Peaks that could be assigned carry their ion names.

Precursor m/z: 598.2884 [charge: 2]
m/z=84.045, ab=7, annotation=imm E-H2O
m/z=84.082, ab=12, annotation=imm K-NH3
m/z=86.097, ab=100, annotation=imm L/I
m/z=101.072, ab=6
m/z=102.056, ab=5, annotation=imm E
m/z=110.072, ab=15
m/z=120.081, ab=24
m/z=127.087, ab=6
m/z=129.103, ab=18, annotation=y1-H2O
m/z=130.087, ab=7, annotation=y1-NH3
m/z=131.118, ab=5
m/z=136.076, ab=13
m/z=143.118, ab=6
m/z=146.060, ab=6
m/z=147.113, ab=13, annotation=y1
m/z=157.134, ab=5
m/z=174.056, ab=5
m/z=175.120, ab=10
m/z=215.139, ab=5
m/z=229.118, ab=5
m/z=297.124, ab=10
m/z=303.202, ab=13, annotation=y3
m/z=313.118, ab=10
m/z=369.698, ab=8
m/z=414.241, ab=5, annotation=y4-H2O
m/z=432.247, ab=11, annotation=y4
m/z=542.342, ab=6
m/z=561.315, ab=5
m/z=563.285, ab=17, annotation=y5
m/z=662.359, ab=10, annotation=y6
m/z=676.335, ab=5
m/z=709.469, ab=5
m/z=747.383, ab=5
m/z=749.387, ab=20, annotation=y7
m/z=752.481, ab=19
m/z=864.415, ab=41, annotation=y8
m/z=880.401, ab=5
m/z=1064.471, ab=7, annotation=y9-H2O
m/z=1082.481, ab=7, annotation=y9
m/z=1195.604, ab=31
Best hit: LW[+31.9898]DSVMEGVK (fairly high)
Formula: C52H82N12O18S | Precursor mass error: +2.7 ppm | Explained intensity: 57% | Backbone bonds with an ion: 8 of 9 | Precursor neutral mass: 1194.562 Da

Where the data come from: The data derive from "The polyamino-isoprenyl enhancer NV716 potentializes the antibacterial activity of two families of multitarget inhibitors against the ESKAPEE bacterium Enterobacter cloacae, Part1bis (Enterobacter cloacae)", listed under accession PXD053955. This sample is of Enterobacter cloacae origin. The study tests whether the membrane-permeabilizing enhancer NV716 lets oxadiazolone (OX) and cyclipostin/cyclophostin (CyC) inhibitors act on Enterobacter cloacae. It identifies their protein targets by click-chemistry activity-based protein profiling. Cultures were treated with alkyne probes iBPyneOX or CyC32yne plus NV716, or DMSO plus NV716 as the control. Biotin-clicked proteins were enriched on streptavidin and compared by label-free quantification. Recorded for this sample: strain: ATCC 23355; material: cell lysate; extract: streptavidin enrichment of click-labelled proteins. Peptides were generated by digestion with trypsin. The data come from Q Exactive Plus. Fragment peaks have been charge-reduced to 1+ wherever their charge could be determined.